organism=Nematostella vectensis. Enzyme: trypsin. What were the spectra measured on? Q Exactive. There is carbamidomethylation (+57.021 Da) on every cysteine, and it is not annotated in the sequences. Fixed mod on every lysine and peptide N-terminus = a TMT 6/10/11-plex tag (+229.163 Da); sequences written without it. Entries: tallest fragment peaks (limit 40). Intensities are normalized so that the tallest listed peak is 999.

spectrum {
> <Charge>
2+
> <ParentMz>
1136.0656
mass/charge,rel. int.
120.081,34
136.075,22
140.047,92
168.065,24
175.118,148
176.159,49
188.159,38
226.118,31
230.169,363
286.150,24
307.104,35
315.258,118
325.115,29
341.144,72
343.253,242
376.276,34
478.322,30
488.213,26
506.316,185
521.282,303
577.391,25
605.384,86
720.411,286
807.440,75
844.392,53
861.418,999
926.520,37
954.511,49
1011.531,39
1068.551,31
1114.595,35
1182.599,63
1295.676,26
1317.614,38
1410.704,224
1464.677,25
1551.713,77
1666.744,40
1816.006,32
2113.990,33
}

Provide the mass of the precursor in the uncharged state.
With 1.00728 as the proton mass, (m/z − 1.00728) × 2 = 2270.117 Da.

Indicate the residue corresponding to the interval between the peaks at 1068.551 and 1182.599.
The gap is 114.048, which matches asparagine (N), residue mass 114.043.

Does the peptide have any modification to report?
Negative.

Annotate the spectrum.
y1+ +R (175.118), y4+ +FAQ (521.282), y7+ +PQD (861.418), y12+ (1317.614), y13+ +F (1464.677), y14+ +S (1551.713), y15+ +D (1666.744), b1+ +L (343.253), b2+ +Y (506.316), b3+ +V (605.384), b4+ +D (720.411), b5+ +S (807.440), b6+ +F (954.511), b7+ +G (1011.531), b8+ +G (1068.551), b9+ +N (1182.599), b10+ +I (1295.676), b11+ +D (1410.704), y2-NH3+ (286.150), y7-NH3+ (844.392), a1+ (315.258), a2+ (478.322), a3+ (577.391), a6+ (926.520), int PQ (226.118), int DPQ (341.144), int PQDF (488.213), imm. F (120.081), imm. Y (136.075), whole tag (230.169)

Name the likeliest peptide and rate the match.
LYVDSFGGNIDPQDFAQR
P(correct): 0.99
Other possibilities: none

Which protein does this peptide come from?
116 kDa U5 small nuclear ribonucleoprotein component (NEMVEDRAFT_v1g189775, A7SGZ8), residues 328 to 345.

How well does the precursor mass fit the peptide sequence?
By calculation the m/z is 1136.0658, which means an error of -0.2 ppm.

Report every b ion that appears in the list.
b1, b2, b3, b4, b5, b6, b7, b8, b9, b10 and b11.